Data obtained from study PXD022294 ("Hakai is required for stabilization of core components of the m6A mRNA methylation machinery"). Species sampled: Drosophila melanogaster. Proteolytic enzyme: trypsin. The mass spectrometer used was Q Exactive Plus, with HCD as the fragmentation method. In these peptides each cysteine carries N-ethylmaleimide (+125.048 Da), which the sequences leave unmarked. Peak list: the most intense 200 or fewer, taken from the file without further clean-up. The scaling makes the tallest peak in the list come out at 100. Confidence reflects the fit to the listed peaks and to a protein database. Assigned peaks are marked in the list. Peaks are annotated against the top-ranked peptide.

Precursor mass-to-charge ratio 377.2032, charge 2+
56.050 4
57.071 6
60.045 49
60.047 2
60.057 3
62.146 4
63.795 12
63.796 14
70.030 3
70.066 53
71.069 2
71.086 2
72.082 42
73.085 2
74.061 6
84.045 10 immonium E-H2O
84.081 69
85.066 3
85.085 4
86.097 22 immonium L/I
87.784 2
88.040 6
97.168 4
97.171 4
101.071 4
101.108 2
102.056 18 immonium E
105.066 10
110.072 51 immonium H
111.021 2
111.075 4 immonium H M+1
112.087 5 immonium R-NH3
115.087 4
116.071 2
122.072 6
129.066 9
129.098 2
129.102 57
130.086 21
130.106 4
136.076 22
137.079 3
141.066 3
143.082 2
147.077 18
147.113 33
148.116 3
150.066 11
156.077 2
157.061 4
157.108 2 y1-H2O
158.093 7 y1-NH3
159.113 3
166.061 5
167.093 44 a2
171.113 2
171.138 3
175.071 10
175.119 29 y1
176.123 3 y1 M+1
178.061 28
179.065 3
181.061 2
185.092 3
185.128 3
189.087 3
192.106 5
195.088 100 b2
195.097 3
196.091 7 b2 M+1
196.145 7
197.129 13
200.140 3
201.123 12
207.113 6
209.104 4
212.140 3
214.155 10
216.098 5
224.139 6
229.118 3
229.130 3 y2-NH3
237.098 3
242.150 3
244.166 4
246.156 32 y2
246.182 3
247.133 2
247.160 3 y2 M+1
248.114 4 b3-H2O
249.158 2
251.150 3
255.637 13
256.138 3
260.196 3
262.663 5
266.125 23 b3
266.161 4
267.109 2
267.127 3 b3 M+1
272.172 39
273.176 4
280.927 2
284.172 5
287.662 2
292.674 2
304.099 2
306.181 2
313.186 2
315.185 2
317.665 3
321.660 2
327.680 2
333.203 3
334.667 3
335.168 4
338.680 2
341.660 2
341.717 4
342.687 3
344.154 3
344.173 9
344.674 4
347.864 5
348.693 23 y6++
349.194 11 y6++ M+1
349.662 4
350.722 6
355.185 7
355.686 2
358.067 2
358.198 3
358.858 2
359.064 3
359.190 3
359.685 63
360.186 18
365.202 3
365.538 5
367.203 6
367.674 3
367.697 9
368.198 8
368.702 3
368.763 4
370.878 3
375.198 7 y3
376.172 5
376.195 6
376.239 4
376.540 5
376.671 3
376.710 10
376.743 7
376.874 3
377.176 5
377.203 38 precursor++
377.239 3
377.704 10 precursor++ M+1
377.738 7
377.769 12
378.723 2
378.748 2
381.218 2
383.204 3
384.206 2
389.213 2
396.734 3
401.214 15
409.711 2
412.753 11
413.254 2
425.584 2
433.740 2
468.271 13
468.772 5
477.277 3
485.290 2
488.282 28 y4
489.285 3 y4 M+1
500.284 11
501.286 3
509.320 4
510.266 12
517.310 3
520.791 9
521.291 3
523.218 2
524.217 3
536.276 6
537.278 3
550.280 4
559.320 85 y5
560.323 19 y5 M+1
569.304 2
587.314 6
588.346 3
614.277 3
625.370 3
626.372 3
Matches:
* GHALEAR (confident, 99%)
Source protein: Transcription-associated protein 1 (Nipped-A, Q8I8U7) | Residues: 1842-1848 | Taxon: Drosophila melanogaster | Precursor neutral mass: 752.392 Da